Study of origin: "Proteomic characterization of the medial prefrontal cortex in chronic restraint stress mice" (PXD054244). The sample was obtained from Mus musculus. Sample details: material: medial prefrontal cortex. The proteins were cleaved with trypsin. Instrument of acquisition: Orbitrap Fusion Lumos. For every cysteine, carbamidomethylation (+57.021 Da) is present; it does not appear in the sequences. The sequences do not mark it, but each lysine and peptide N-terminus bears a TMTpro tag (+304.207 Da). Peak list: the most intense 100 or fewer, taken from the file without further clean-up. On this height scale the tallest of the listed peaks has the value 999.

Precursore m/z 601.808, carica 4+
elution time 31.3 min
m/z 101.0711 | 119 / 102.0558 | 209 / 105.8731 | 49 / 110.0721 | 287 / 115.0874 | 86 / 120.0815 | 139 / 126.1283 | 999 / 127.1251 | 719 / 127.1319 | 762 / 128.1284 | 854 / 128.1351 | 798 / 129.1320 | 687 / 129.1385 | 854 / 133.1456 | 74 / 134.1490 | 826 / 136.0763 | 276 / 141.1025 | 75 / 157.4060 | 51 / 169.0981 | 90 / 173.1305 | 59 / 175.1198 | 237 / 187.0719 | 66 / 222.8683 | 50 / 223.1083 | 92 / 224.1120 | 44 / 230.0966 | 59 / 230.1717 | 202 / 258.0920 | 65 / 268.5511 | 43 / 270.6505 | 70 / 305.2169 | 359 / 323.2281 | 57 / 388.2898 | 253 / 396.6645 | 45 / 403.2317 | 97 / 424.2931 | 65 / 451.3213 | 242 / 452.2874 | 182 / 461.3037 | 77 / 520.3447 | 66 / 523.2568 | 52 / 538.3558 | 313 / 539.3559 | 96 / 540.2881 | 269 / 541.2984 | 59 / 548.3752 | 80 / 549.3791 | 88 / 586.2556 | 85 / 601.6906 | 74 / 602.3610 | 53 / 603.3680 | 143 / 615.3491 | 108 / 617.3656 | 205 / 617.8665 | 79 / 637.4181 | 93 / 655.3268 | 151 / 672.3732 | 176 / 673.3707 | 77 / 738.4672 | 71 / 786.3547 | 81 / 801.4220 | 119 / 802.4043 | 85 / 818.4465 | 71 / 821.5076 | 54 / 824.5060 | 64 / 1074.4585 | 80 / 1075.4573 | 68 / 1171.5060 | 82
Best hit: FYGEKPCQMDHLDR
Match probability: 99%
Next best: none in contention
Chemical formula: C93[13C]14H164N24[15N]4O30S2 | Monoisotopic mass: 2403.1961 Da | Explained intensity: 79% | Backbone bonds with an ion: 11 of 13 | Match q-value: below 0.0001 | Source protein: PH domain leucine-rich repeat-containing protein phosphatase 2 (Phlpp2, Q8BXA7) | Location: 134-147 | Precursor neutral mass: 2403.203 Da | Order taken from the database: C7-Q8, L12-D13
Peak identities: 101.0711: imm. Q, 102.0558: imm. E, 110.0721: imm. H, 120.0815: imm. F, 126.1283: reporter, 127.1251: reporter, 127.1319: reporter, 128.1284: reporter, 128.1351: reporter, 129.1320: reporter, 129.1385: reporter, 133.1456: reporter, 134.1490: reporter, 136.0763: imm. Y, 175.1198: y1, 187.0719: int(GE), 230.0966: int(PC-CO), 258.0920: int(PC), 270.6505: y4^2, 305.2169: cleaved tag, 403.2317: y3, 424.2931: a1, 452.2874: b1, 523.2568: y4-NH3, 540.2881: y4, 586.2556: y9^2, 615.3491: b2, 617.3656: b5^2, 617.8665: b5^2 13C, 655.3268: y5, 672.3732: b3, 673.3707: b3 13C, 786.3547: y6, 801.4220: b4, 802.4043: y10^2, 1074.4585: y8, 1075.4573: y8 13C, 1171.5060: y9